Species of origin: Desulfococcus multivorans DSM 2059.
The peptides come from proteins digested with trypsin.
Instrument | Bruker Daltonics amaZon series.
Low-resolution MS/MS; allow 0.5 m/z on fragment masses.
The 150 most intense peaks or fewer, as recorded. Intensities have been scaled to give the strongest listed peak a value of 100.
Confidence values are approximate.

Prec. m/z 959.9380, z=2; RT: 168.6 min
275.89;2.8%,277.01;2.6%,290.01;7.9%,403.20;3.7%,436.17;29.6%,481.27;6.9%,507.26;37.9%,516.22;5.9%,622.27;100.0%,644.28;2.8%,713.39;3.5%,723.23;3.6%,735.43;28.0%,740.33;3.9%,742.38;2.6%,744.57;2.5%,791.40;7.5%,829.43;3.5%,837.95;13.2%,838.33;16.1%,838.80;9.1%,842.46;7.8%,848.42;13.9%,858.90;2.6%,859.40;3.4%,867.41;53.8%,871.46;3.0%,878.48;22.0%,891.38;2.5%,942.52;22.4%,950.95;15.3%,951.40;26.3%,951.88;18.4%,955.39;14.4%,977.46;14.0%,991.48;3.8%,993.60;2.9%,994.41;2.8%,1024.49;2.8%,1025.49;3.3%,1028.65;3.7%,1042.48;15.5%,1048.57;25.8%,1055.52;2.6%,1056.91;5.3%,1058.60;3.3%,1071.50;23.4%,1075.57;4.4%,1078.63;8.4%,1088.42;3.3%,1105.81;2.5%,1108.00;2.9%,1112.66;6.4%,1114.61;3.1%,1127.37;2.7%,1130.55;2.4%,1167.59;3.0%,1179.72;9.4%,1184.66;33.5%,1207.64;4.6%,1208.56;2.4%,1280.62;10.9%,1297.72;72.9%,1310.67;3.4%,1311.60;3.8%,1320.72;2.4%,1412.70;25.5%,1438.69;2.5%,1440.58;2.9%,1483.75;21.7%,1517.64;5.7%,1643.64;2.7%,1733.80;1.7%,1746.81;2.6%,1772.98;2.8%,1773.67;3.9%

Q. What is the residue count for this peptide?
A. 18 residues.

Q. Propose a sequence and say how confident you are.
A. NAPVVGAMMAELIDAC[+57.0215]EK (secure, 99%)

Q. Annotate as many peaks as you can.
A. 436.17 y3, 507.26 y4, 622.27 y5, 735.43 y6, 848.42 y7, 977.46 y8, 1048.57 y9, 1179.72 y10, 1310.67 y11, 1438.69 y13, 1733.80 y16, 867.41 y16²⁺, 481.27 b5, 740.33 b8, 871.46 b9, 942.52 b10, 1071.50 b11, 1184.66 b12, 1297.72 b13, 1412.70 b14, 1483.75 b15, 1643.64 b16, 723.23 b8-NH3, 1167.59 b12-NH3, 1280.62 b13-NH3, 950.95 p-H2O²⁺, 951.88 p-NH3²⁺

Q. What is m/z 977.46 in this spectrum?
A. Ion y8 is the peak at m/z 977.46: the last 8 residues (ELIDACEK), charge 1+.

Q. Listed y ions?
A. y3, y4, y5, y6, y7, y8, y9, y10, y11, y13 and y16.

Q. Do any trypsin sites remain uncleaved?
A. There are none.

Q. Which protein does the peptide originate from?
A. FAD dependent oxidoreductase (dsmv_1465, S7U0M9), residues 387 to 404.